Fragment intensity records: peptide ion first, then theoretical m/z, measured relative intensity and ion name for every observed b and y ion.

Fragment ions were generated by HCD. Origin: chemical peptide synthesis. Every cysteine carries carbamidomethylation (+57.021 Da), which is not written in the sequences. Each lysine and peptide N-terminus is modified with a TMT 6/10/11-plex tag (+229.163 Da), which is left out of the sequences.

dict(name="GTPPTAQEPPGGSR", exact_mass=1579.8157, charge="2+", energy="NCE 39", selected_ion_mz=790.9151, peak_list=[(175.119, 90, "y1"), (262.151, 10, "y2"), (287.192, 210, "b1"), (319.172, 20, "y3"), (376.194, 20, "y4"), (388.239, 569, "b2"), (414.204, 50, "y8++"), (473.247, 50, "y5"), (485.292, 10, "b3"), (548.773, 50, "y11++"), (570.299, 999, "y6"), (597.299, 290, "y12++"), (683.393, 50, "b5"), (699.342, 30, "y7"), (754.430, 70, "b6"), (827.401, 30, "y8"), (882.488, 80, "b7"), (898.438, 40, "y9"), (999.485, 30, "y10"), (1011.531, 180, "b8"), (1096.538, 80, "y11"), (1193.591, 230, "y12"), (1294.639, 10, "y13"), (1406.711, 10, "b13")])

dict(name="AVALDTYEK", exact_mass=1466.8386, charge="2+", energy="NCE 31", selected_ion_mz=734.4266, peak_list=[(301.207, 569, "b1"), (376.276, 380, "y1"), (400.276, 629, "b2"), (471.313, 470, "b3"), (505.318, 170, "y2"), (584.397, 350, "b4"), (668.382, 200, "y3"), (699.424, 999, "b5"), (769.429, 909, "y4"), (800.472, 140, "b6"), (884.456, 450, "y5"), (963.535, 110, "b7"), (997.540, 300, "y6"), (1068.578, 559, "y7"), (1092.578, 250, "b8"), (1167.646, 440, "y8")])

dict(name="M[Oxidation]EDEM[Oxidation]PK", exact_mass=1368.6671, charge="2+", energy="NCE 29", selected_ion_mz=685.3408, peak_list=[(376.276, 90, "y1"), (377.206, 290, "b1"), (473.328, 969, "y2"), (506.248, 240, "b2"), (620.364, 350, "y3"), (749.406, 999, "y4"), (750.318, 380, "b4"), (864.433, 220, "y5"), (897.353, 290, "b5"), (993.476, 160, "y6")])

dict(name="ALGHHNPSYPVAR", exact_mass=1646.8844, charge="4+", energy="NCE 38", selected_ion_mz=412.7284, peak_list=[(175.119, 260, "y1"), (221.642, 240, "y4++"), (246.156, 200, "y2"), (287.163, 30, "b6+++"), (301.207, 80, "b1"), (304.690, 30, "b4++"), (319.514, 20, "b7+++"), (345.224, 300, "y3"), (348.524, 10, "b8+++"), (373.219, 320, "b5++"), (414.291, 50, "b2"), (430.240, 999, "b6++"), (442.277, 779, "y4"), (471.313, 150, "b3"), (478.767, 70, "b7++"), (522.283, 30, "b8++"), (605.341, 60, "y5"), (608.372, 430, "b4"), (745.431, 40, "b5"), (859.474, 20, "b6")])

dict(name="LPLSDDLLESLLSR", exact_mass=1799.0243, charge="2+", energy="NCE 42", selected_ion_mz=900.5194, peak_list=[(175.119, 400, "y1"), (262.151, 110, "y2"), (343.254, 999, "b1"), (375.235, 80, "y3"), (440.307, 60, "b2"), (488.319, 60, "y4"), (553.391, 80, "b3"), (575.351, 290, "y5"), (640.423, 20, "b4"), (704.394, 50, "y6"), (755.450, 40, "b5"), (817.478, 50, "y7"), (870.477, 200, "b6"), (930.562, 260, "y8"), (983.561, 110, "b7"), (1045.589, 160, "y9"), (1096.645, 30, "b8"), (1160.616, 30, "y10"), (1225.688, 20, "b9"), (1247.648, 80, "y11"), (1312.720, 10, "b10"), (1360.732, 40, "y12"), (1457.785, 240, "y13"), (1625.920, 10, "b13")])

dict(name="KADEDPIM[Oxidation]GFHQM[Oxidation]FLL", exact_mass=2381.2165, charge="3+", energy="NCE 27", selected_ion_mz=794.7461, peak_list=[(132.102, 43, "y1"), (245.186, 21, "y2"), (294.218, 21, "b1++"), (387.250, 215, "b3++"), (451.771, 43, "b4++"), (509.284, 999, "b5++"), (539.290, 21, "y4"), (557.811, 32, "b6++"), (614.353, 86, "b7++"), (687.871, 43, "b8++"), (716.381, 54, "b9++"), (789.916, 64, "b10++"), (804.407, 32, "y6"), (858.445, 75, "b11++"), (922.474, 32, "b12++"), (1017.562, 32, "b5"), (1365.669, 32, "y11")])

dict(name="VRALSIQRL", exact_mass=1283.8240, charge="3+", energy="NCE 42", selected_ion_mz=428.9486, peak_list=[(132.102, 250, "y1"), (243.174, 749, "b2++"), (288.203, 749, "y2"), (329.239, 500, "b1"), (378.750, 999, "b5++"), (416.262, 749, "y3"), (435.292, 250, "b6++"), (499.321, 500, "b7++"), (529.346, 250, "y4"), (616.378, 999, "y5")])

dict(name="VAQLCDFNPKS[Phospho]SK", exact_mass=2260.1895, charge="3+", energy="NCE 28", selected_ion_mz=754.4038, peak_list=[(329.239, 480, "b1"), (376.276, 340, "y1"), (400.276, 150, "b2"), (463.308, 629, "y2"), (528.334, 210, "b3"), (542.812, 919, "y5++"), (599.833, 150, "y6++"), (630.306, 120, "y3"), (641.418, 120, "b4"), (673.368, 999, "y7++"), (730.881, 70, "y8++"), (816.453, 300, "b10++"), (916.476, 689, "b6"), (966.986, 200, "y12++"), (1063.544, 110, "b7"), (1177.587, 250, "b8")])

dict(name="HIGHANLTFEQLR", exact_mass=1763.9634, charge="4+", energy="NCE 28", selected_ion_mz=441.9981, peak_list=[(175.119, 130, "y1"), (184.118, 20, "b1++"), (287.163, 150, "b6+++"), (288.203, 140, "y2"), (337.700, 120, "b4++"), (358.540, 80, "b8+++"), (367.229, 130, "b1"), (373.219, 160, "b5++"), (416.262, 240, "y3"), (430.240, 999, "b6++"), (480.313, 40, "b2"), (486.782, 430, "b7++"), (537.306, 110, "b8++"), (545.304, 300, "y4"), (546.296, 170, "y9++"), (610.841, 30, "b9++"), (675.362, 60, "b10++"), (692.373, 300, "y5"), (793.420, 40, "y6")])

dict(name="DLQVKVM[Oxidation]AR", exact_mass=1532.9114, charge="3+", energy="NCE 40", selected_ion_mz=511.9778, peak_list=[(175.119, 598, "y1"), (246.156, 185, "y2"), (345.197, 515, "b1"), (458.281, 288, "b2"), (474.797, 10, "y6++"), (521.837, 999, "b5++"), (538.826, 10, "y7++"), (571.371, 402, "b6++"), (586.340, 525, "b3"), (595.368, 51, "y8++"), (644.889, 51, "b7++"), (680.407, 31, "b8++"), (685.408, 237, "b4")])

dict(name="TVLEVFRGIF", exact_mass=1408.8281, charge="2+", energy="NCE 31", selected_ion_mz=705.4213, peak_list=[(166.086, 140, "y1"), (279.170, 80, "y2"), (331.218, 549, "b1"), (430.286, 410, "b2"), (492.293, 100, "y4"), (537.829, 999, "b7++"), (543.370, 280, "b3"), (566.340, 210, "b8++"), (622.882, 879, "b9++"), (639.361, 110, "y5"), (672.413, 739, "b4"), (738.430, 390, "y6"), (771.481, 470, "b5"), (867.472, 330, "y7"), (918.550, 240, "b6"), (980.556, 490, "y8"), (1079.625, 480, "y9")])

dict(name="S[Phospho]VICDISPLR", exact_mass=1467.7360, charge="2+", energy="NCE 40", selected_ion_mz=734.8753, peak_list=[(175.119, 649, "y1"), (288.203, 30, "y2"), (385.256, 210, "y3"), (397.169, 180, "b1"), (472.288, 160, "y4"), (585.372, 999, "y5"), (609.321, 80, "b3"), (700.399, 100, "y6"), (860.429, 170, "y7"), (884.379, 120, "b5"), (973.514, 160, "y8"), (1072.582, 120, "y9")])